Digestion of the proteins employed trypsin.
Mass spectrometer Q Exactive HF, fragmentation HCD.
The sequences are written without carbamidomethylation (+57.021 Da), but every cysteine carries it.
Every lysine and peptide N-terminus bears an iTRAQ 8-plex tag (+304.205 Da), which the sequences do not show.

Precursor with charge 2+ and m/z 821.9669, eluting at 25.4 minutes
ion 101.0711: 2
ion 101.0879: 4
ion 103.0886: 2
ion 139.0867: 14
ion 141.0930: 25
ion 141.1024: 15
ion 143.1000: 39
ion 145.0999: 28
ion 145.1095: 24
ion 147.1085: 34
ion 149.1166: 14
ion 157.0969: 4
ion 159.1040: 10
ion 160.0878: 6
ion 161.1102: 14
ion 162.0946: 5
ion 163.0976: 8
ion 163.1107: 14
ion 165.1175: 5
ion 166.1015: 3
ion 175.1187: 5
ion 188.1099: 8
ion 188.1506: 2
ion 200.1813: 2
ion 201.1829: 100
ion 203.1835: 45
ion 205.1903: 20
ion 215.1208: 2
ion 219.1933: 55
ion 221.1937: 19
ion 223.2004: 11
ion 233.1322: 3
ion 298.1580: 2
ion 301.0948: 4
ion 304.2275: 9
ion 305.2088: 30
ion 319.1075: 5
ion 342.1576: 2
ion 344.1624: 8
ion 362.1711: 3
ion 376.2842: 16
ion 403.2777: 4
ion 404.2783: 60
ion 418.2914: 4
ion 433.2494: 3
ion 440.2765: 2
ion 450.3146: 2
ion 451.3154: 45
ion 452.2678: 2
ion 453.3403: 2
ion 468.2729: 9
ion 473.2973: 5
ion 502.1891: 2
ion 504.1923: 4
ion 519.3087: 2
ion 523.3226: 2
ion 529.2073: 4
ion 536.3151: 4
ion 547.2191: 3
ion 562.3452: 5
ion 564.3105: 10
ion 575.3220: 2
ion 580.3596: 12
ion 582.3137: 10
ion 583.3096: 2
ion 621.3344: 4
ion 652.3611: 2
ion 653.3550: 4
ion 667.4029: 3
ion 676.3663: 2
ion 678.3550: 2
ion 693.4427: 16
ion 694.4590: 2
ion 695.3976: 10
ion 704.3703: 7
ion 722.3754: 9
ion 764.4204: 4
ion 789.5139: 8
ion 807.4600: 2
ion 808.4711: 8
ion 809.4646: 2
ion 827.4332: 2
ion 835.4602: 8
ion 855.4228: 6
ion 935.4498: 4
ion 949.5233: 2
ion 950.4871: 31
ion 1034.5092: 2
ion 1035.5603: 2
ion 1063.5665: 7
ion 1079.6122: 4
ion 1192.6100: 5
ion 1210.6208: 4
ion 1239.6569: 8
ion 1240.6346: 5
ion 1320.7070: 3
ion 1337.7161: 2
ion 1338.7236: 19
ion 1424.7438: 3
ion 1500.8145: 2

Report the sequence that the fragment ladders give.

The 2+ precursor at m/z 821.9669 corresponds to a neutral mass of 1641.919 Da.

Start at 19.018 (water plus a proton) and follow the y series from the C-terminus:
y1 451.3154: +432.2976 = K(+304.21)
y2 580.3596: +129.0442 = E
y3 693.4427: +113.0831 = L/I
y4 808.4711: +115.0284 = D
y? 1079.6122: +271.1411 = a gap (could be D + R, in either order)
y? 1239.6569: +160.0447 = C(+57.02)
From the final y ion to the full peptide (MH+): 403.27 = V with the terminal +304.21

With a proton (1.007) as the starting point, the b ladder from the N-terminus reads:
b1 404.2783: +403.2710 = V with the terminal +304.21
b2 564.3105: +160.0322 = C(+57.02)
b3 621.3344: +57.0239 = G
b4 722.3754: +101.0410 = T
b5 835.4602: +113.0848 = L/I
b6 950.4871: +115.0269 = D
b7 1063.5665: +113.0794 = L/I
b8 1192.6100: +129.0435 = E
Final b -> MH+ less water: 432.31 = K(+304.21)

The spectrum is assigned to VCGTIDIEK, calculated mass 1641.922 Da. Note that the steps do not separate L from I.

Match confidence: firm, 99%
Interpreted peaks: [(301.0948, "internal CGT-H2O"), (305.2088, "cleaved tag"), (319.1075, "internal CGT"), (376.2842, "a1+"), (404.2783, "b1+"), (451.3154, "y1+"), (452.2678, "y5-H2O++"), (536.3151, "a2+"), (562.3452, "y2-H2O+"), (564.3105, "b2+"), (580.3596, "y2+"), (621.3344, "b3+"), (693.4427, "y3+"), (704.3703, "b4-H2O+"), (722.3754, "b4+"), (807.4600, "a5+"), (808.4711, "y4+"), (835.4602, "b5+"), (950.4871, "b6+"), (1063.5665, "b7+"), (1079.6122, "y7+"), (1192.6100, "b8+"), (1239.6569, "y8+")]